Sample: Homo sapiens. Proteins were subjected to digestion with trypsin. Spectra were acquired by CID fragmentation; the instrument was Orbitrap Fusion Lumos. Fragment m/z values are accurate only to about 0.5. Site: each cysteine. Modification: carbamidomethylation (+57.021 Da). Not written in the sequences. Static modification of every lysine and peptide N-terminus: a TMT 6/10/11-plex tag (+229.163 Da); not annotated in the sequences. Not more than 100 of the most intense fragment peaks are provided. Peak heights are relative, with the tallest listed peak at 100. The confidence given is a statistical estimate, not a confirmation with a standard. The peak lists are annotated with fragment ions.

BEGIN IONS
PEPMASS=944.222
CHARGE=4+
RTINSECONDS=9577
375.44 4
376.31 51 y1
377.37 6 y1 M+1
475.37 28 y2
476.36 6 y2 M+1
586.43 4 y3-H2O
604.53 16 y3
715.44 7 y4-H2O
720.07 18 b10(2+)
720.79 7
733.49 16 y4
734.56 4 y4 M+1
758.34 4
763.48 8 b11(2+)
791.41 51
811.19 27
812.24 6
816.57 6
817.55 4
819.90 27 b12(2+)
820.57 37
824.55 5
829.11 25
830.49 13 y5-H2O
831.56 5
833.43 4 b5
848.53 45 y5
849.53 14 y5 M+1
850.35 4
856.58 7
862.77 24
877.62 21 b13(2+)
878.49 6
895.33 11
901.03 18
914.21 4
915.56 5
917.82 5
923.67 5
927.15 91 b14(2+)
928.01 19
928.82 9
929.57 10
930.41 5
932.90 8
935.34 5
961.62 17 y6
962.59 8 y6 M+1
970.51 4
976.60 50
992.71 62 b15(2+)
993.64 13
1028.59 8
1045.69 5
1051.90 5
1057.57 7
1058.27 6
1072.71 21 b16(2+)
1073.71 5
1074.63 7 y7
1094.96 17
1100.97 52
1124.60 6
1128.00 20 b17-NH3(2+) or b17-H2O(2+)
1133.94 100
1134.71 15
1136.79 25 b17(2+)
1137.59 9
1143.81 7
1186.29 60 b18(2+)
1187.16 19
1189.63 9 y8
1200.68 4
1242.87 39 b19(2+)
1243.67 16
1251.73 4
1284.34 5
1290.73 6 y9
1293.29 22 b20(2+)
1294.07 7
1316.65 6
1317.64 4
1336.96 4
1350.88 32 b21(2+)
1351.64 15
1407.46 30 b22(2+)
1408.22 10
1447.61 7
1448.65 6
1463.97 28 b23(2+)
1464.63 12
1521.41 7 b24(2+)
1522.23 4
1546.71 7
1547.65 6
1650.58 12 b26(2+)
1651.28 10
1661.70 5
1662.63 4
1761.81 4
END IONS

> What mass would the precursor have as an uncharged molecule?
A neutral mass of 3772.859 Da follows from (m/z − 1.00728) × 4.

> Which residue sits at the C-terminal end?
Lysine [K].

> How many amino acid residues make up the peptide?
Residue count: 28.

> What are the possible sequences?
ITNDCPEHLESIDVMCQVLTDLIDEEVK 0.99

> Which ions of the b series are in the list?
b5, b10, b11, b12, b13, b14, b15, b16, b17, b18, b19, b20, b21, b22, b23, b24 and b26.

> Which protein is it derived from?
Lysophospholipase-like protein 1 (LYPLAL1, Q5VWZ2), residues 83 to 110.

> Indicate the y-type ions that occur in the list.
y1, y2, y3, y4, y5, y6, y7, y8 and y9.

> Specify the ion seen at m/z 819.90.
m/z 819.90 corresponds to b12(2+), i.e. the first 12 residues (ITNDCPEHLESI), charge 2+.